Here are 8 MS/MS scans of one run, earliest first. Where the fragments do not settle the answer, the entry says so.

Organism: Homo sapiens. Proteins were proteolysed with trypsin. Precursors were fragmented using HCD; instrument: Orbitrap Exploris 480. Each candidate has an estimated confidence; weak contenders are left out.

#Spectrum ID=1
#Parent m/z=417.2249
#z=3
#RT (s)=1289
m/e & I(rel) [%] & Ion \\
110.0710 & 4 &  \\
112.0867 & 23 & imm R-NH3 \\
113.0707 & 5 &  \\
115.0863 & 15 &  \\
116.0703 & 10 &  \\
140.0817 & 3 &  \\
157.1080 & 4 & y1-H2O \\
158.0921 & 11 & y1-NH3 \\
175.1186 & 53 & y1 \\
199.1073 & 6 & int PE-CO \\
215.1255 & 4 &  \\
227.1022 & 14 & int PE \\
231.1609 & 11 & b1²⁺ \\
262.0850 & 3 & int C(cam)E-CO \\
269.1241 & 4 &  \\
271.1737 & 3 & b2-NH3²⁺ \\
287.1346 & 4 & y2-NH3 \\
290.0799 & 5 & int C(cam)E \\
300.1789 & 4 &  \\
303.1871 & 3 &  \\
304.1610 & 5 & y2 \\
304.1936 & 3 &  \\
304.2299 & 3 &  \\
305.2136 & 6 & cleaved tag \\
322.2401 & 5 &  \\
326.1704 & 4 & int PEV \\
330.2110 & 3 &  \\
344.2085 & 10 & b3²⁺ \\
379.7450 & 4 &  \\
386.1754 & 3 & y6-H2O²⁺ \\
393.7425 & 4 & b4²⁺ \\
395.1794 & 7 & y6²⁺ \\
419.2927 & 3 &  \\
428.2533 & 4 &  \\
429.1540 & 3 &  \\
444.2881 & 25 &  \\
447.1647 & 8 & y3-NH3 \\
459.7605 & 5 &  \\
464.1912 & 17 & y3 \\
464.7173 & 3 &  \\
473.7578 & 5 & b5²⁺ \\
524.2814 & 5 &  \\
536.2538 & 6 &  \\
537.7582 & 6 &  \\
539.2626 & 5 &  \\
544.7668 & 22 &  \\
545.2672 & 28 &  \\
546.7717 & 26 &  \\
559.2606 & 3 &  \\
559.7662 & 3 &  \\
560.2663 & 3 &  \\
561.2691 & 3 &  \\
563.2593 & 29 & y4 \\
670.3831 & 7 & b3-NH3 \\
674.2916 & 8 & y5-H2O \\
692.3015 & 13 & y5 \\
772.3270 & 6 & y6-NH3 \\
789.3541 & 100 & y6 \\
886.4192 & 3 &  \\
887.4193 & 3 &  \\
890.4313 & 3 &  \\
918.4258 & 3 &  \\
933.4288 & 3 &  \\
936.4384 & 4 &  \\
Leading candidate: (tmtpro)-RPEVC(cam)ER (almost certain)
Explained intensity: 61%
Cleavages seen: 6 of 6
Source protein: Thrombospondin-2 (THBS2, P35442)
Protein positions: 262-268
Precursor neutral mass: 1248.653 Da

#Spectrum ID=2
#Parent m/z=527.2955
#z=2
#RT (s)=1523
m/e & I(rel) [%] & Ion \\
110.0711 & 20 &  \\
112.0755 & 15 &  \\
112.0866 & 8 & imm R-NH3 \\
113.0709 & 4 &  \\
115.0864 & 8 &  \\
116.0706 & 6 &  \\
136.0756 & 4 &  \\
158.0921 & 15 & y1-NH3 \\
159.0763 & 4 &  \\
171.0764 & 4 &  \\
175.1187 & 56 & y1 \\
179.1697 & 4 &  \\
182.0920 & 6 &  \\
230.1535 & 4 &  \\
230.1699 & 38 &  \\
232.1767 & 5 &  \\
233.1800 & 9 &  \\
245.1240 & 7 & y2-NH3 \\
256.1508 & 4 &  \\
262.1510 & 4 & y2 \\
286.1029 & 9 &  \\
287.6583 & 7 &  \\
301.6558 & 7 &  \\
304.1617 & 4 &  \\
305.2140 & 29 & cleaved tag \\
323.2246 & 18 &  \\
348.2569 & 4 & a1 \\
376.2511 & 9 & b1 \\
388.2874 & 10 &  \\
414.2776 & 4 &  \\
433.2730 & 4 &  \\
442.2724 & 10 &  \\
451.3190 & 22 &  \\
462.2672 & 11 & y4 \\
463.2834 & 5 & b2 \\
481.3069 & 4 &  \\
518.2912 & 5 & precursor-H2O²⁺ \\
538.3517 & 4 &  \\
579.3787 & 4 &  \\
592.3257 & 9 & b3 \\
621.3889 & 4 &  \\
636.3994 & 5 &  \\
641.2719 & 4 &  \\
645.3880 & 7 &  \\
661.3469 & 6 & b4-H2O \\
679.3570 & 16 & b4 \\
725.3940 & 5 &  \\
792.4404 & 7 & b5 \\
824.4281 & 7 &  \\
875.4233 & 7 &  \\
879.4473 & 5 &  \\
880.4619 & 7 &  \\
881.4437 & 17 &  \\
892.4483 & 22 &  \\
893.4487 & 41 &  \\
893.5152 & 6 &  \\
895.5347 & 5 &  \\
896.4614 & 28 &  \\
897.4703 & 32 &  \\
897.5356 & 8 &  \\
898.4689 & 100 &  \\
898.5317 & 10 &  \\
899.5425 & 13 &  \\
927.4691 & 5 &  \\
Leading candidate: (tmtpro)-ASESISR (more likely than not)
Precursor neutral mass: 1052.576 Da

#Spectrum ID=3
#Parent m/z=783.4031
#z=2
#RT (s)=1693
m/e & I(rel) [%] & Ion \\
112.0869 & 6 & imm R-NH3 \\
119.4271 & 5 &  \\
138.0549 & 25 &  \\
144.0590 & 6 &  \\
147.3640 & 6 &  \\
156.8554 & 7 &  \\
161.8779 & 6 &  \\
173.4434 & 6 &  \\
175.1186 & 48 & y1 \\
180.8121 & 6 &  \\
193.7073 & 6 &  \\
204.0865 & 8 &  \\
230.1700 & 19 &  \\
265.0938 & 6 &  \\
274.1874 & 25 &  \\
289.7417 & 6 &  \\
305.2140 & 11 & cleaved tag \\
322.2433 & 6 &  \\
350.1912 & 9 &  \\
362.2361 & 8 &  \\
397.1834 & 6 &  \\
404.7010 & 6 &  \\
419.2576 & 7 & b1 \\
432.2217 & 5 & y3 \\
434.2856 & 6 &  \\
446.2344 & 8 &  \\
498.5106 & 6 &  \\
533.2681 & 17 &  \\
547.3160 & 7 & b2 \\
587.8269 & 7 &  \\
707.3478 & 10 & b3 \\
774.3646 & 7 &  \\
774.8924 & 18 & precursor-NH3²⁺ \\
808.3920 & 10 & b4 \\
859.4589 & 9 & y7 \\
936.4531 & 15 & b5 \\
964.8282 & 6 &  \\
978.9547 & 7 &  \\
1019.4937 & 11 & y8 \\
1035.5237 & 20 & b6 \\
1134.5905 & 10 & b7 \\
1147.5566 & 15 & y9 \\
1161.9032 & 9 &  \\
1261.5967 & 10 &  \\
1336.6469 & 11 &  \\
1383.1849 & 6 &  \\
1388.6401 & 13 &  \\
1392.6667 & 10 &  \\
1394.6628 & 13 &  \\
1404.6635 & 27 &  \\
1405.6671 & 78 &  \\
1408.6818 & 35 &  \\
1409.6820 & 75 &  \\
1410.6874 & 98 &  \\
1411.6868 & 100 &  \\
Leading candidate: (tmtpro)-NQC(cam)TQVVQER (almost certain)
Explained intensity: 22%
Cleavages seen: 8 of 9
Source protein: Desmoplakin (DSP, P15924)
Protein positions: 1803-1812
Precursor neutral mass: 1564.792 Da

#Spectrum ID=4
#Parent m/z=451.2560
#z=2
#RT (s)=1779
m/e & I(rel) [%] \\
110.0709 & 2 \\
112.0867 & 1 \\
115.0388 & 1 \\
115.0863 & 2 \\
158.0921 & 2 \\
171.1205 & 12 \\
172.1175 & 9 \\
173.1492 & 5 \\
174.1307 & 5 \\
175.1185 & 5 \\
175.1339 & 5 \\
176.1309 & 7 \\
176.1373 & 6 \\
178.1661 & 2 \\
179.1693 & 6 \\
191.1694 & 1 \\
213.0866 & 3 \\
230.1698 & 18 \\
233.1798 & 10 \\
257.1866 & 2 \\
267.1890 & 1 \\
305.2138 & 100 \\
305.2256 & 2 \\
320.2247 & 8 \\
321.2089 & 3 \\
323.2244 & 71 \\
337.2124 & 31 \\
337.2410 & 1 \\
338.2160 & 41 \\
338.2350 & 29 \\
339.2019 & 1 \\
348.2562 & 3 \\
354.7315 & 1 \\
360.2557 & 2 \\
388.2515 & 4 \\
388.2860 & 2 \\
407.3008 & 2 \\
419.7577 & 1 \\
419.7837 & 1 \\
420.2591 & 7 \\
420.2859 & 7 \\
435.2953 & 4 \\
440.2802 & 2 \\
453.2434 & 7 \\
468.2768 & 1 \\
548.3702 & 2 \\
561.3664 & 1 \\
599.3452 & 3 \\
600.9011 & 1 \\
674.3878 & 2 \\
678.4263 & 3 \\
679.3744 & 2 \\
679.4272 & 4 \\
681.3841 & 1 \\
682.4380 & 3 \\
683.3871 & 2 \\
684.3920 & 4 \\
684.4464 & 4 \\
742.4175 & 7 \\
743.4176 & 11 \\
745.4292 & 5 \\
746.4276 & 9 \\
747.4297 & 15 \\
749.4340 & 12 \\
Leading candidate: not identified
Precursor neutral mass: 900.497 Da

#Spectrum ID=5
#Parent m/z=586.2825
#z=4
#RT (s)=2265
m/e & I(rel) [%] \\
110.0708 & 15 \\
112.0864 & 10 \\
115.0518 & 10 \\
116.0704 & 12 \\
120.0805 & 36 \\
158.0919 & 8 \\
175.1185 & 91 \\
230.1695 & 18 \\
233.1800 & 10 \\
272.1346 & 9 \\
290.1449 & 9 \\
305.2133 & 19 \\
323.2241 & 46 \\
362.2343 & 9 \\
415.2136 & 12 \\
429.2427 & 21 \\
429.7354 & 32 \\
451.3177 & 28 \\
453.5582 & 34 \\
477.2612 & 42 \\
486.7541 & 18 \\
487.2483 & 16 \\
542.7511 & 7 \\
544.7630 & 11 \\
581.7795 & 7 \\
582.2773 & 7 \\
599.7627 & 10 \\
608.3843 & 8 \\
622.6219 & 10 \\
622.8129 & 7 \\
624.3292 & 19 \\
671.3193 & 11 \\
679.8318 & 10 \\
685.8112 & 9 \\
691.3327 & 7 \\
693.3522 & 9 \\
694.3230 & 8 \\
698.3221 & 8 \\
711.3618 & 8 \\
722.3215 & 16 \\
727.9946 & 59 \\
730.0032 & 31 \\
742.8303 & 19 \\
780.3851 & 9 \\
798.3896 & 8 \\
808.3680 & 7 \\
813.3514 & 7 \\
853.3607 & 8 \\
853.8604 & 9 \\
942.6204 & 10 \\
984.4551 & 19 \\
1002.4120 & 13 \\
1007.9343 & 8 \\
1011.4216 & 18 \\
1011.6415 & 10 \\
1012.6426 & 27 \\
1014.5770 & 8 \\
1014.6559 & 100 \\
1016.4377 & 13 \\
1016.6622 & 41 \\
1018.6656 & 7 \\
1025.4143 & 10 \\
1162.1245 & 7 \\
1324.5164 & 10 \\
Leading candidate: unassigned
Precursor neutral mass: 2341.101 Da

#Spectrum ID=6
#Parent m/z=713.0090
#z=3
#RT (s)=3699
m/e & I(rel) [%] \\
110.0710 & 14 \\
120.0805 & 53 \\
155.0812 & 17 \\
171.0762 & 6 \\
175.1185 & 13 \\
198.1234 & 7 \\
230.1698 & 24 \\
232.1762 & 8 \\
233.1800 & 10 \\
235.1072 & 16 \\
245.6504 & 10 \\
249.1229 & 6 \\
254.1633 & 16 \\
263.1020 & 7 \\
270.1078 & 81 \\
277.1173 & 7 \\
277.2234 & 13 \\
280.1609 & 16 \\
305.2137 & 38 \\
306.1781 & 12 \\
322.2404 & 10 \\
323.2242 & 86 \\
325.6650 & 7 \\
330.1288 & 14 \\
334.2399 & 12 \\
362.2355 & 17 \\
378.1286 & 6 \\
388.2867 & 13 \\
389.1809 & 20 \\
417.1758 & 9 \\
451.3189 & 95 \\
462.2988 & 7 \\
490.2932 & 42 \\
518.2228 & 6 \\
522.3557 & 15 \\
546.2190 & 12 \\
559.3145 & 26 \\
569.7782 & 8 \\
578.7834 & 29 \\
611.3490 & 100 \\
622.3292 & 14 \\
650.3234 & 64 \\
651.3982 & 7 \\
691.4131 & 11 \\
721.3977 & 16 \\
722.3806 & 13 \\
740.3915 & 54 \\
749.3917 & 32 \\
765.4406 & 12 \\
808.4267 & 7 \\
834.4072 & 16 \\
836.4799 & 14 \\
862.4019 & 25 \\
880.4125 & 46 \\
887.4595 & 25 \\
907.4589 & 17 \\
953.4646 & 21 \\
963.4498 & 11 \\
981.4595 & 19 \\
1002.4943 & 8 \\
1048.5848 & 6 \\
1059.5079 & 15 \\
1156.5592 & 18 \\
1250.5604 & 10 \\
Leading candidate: no peptide assigned
Precursor neutral mass: 2136.005 Da

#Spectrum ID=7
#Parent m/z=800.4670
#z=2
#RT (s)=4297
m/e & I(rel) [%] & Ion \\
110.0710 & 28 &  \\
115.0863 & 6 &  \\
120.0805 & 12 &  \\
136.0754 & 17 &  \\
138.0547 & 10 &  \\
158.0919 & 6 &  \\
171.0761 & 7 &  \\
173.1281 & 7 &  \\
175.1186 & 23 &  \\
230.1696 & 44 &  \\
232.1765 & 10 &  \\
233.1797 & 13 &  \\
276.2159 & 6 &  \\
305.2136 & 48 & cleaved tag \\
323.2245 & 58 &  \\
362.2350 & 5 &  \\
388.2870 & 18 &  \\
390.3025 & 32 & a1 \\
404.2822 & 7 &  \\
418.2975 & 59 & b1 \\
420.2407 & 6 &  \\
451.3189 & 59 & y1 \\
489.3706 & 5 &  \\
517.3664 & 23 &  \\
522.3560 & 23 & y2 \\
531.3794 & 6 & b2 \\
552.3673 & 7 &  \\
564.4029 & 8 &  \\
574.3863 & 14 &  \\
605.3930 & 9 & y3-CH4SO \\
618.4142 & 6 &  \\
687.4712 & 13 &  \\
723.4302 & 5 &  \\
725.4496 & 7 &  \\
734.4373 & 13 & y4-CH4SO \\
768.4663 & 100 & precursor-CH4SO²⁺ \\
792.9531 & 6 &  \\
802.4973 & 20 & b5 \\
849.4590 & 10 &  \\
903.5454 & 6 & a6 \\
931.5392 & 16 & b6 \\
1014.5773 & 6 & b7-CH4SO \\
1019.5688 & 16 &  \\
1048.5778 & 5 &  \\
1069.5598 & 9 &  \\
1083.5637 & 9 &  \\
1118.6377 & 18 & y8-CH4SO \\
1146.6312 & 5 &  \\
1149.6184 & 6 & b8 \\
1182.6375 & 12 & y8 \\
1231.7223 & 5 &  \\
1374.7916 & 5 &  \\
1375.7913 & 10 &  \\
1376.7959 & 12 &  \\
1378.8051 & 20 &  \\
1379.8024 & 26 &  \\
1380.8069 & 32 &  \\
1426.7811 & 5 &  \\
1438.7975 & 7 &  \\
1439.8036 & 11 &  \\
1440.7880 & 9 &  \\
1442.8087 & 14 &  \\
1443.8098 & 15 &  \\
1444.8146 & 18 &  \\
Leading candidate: (tmtpro)-LIEAAEM(ox)AK(tmtpro) (more likely than not)
Precursor neutral mass: 1598.919 Da

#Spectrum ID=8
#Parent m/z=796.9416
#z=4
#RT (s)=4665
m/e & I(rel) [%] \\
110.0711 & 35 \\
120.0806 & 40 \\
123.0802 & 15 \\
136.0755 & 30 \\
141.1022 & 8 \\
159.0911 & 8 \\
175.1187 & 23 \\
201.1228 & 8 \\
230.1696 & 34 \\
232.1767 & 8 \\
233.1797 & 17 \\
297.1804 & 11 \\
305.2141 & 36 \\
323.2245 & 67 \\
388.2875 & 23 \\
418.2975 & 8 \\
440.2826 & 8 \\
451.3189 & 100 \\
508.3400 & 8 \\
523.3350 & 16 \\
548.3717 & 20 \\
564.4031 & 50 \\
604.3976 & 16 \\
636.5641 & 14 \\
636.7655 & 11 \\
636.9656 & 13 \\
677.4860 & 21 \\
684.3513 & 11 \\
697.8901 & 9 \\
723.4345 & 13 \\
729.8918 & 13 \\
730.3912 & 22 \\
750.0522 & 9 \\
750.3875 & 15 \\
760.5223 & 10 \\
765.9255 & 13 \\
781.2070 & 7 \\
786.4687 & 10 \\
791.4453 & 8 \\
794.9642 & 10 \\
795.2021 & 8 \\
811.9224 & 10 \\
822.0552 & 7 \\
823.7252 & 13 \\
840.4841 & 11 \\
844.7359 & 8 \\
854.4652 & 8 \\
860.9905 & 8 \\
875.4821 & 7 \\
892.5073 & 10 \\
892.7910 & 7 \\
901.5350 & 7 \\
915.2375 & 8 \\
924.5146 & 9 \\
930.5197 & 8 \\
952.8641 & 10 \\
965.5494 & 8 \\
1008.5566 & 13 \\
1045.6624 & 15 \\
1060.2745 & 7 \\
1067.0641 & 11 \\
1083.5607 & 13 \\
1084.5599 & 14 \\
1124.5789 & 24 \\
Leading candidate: no reliable match
Precursor neutral mass: 3183.737 Da